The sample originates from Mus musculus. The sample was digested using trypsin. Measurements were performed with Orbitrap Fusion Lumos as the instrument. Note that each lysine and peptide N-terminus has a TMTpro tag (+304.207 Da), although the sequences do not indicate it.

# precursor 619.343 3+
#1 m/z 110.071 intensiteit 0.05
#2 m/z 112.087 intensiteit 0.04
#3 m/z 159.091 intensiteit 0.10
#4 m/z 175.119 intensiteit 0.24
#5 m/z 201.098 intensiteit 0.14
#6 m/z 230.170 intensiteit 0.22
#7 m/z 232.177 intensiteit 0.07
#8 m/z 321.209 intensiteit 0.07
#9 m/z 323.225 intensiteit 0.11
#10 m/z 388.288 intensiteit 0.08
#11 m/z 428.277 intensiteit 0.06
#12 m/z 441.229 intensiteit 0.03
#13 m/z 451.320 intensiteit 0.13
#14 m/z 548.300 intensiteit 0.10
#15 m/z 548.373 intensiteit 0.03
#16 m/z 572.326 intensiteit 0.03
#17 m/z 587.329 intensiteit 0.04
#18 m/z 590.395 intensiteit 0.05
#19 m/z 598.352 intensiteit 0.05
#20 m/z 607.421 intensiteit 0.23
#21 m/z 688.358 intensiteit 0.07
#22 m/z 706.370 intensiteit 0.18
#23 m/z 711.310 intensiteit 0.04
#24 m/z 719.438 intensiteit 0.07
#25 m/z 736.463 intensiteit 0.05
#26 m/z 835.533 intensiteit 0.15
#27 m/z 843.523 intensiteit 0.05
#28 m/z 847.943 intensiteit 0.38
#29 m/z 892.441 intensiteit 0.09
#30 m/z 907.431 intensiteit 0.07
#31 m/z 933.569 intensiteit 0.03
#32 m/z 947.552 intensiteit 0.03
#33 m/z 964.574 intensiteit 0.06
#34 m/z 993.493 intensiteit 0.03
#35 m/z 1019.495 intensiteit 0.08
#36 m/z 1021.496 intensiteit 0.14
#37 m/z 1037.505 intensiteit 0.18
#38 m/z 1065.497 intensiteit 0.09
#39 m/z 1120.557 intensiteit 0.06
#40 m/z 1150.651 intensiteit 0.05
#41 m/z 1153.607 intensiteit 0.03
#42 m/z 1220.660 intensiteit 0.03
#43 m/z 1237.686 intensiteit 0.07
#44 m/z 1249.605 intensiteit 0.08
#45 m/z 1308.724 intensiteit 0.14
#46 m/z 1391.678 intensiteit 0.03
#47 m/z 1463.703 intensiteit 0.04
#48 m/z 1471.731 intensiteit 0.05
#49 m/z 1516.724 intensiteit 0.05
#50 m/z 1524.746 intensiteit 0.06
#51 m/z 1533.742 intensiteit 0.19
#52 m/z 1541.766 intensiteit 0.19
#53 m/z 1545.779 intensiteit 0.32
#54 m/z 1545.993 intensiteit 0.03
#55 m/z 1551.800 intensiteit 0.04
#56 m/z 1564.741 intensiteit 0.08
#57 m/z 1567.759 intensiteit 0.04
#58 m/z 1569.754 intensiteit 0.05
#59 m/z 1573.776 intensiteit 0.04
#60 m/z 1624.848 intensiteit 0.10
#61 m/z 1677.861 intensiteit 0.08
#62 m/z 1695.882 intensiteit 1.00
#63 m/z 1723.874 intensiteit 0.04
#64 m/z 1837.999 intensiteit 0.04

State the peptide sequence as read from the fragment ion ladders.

From precursor m/z 619.343 and charge 3+, the neutral mass comes to 1855.007 Da.

For the y series, read from the C-terminus and start from water plus a proton (19.018):
y1 175.119: +156.101 = R
y2 607.421: +432.302 = K(+304.21)
y3 736.463: +129.042 = E
y4 835.533: +99.070 = V
y5 964.574: +129.041 = E
y6 1150.651: +186.077 = W
y7 1237.686: +87.035 = S
y8 1308.724: +71.038 = A
Subtracting the last y ion from MH+: 547.29 = perhaps D + Q, or E + N, or G + W, after taking off the terminal +304.21 (order unknown)

b ions read from the N-terminal end; the starting point is a proton (1.007):
b 548.300: +547.293 = perhaps D + Q, or E + N, or G + W, after taking off the terminal +304.21 (order unknown)
b 706.370: +158.070 = perhaps A + S, or G + T (order unknown)
b 892.441: +186.071 = W
b 1021.496: +129.055 = E
b 1120.557: +99.061 = V
b 1249.605: +129.048 = E
Last b ion to MH+ minus water: 588.40 = perhaps K(+304.21) + R (order unknown)

So far the sequence reads [547.293 Da]ASWEVEKR, with masses in place of the unread parts.

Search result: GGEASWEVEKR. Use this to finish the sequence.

547.293: (tmtpro)-GGE, 547.293 by calculation
Total: 1855.009 Da calculated, 1855.007 Da from the precursor.

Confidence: confident
Labelled peaks:
- imm R-NH3, 112.087
- imm W, 159.091
- y1, 175.119
- b3, 548.300
- y2-NH3, 590.395
- y2, 607.421
- b5-H2O, 688.358
- b5, 706.370
- y3-NH3, 719.438
- y3, 736.463
- y4, 835.533
- b6, 892.441
- y5-NH3, 947.552
- y5, 964.574
- a7, 993.493
- b7, 1021.496
- b8, 1120.557
- y6, 1150.651
- y7-NH3, 1220.660
- y7, 1237.686
- b9, 1249.605
- y8, 1308.724